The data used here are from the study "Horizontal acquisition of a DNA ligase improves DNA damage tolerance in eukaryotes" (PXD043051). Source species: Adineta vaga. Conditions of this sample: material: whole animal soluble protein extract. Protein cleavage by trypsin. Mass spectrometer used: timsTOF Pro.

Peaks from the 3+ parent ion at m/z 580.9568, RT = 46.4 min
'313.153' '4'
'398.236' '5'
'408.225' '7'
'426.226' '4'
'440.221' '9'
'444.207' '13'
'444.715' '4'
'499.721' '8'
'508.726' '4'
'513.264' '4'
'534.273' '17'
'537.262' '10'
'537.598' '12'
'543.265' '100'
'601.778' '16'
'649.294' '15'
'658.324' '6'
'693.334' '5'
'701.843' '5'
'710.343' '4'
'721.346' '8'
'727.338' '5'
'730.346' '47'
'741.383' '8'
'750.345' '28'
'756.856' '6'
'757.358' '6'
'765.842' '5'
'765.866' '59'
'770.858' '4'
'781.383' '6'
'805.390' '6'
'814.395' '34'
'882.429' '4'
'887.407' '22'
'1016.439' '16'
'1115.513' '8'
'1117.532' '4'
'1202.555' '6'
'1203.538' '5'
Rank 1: unknown
Observed mass: 1739.849 Da